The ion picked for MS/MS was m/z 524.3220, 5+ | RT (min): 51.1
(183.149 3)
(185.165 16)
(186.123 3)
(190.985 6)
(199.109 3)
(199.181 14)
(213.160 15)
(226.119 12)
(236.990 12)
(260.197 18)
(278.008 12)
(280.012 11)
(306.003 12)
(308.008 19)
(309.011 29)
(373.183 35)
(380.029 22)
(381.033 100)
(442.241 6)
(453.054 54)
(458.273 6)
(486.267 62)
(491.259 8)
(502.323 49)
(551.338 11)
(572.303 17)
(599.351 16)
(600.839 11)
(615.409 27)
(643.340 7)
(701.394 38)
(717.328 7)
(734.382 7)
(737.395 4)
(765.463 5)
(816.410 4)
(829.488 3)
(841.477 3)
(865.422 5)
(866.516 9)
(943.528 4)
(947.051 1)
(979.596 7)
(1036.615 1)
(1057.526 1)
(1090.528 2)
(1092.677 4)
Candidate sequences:
1) VLLLTGKPKPTGVLGTVNKPLSATGR	90%
Chemical formula: C118H209N33O33; Mass error: +1.7 ppm; Backbone bonds with an ion: 8 of 25; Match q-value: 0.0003
Fragment assignments:
491.259,y(5)
701.394,y(7)
829.488,y(8)
943.528,y(9)
600.839,y(12)^2+
599.351,y(18)^3+
947.051,y(19)^2+
213.160,b(2)
185.165,a(2)

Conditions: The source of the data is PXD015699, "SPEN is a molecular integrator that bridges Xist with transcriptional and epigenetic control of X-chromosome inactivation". This one is from Mus musculus. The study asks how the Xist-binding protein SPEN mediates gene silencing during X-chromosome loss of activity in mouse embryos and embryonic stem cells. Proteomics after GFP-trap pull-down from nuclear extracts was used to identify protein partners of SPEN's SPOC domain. Experimental condition: material: nuclear extract; extract: GFP-trap immunoprecipitate. Proteolysis was carried out with trypsin. Fragmentation by HCD; spectra measured on Q Exactive HF-X.